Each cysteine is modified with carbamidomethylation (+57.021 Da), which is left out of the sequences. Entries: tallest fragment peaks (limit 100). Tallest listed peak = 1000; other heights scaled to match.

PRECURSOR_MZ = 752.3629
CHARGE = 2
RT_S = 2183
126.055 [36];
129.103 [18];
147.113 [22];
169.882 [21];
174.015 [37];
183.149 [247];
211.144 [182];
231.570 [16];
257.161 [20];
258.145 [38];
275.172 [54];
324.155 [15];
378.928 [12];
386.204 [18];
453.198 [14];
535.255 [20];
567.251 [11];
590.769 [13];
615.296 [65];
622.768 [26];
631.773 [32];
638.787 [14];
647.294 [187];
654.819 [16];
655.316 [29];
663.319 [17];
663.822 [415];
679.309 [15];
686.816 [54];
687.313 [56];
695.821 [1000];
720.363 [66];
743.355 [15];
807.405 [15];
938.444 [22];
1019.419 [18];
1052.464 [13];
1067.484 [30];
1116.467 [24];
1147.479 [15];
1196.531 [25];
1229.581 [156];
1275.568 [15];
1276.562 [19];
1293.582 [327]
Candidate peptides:
  IPPEEM[Oxidation]KQMEQK	probable
  IPPEEMKQM[Oxidation]EQK	outside chance
Modifications: oxidation on M6
Elemental formula: C63H106N16O22S2
Calculated mass: 1502.7109 Da
Mass error: +0.2 ppm
Bonds covered: 9 of 11
Source protein: Cytoplasmic dynein 1 light intermediate chain 1 (DYNC1LI1, Q9Y6G9)
Position in protein: 178-189
Precursor neutral mass: 1502.711 Da
Labelled peaks (best match): 147.113 [y1]; 275.172 [y2]; 535.255 [y4]; 663.319 [y5]; 938.444 [y7]; 1067.484 [y8]; 1196.531 [y9]; 1293.582 [y10]; 647.294 [y10 2+]; 695.821 [y11 2+]; 211.144 [b2]; 679.309 [b11 2+]; 129.103 [y1-H2O]; 257.161 [y2-H2O]; 258.145 [y2-NH3]; 386.204 [y3-H2O]; 1229.581 [y10-CH4SO]; 1275.568 [y10-H2O]; 1276.562 [y10-NH3]; 615.296 [y10-CH4SO 2+]; 638.787 [y10-NH3 2+]; 663.822 [y11-CH4SO 2+]; 686.816 [y11-H2O 2+]; 687.313 [y11-NH3 2+]; 183.149 [a2]; 720.363 [precursor-CH4SO 2+]; 743.355 [precursor-H2O 2+]; 324.155 [internal PPE]; 453.198 [internal PPEE]

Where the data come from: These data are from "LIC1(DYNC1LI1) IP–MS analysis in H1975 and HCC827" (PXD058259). The specimen is from Homo sapiens. Sample details: strain: NCI-H1975; material: cell lysate immunoprecipitate; extract: anti-V5 immunoprecipitation, in-gel digest. The enzyme used for digestion was trypsin. Fragmentation technique: HCD.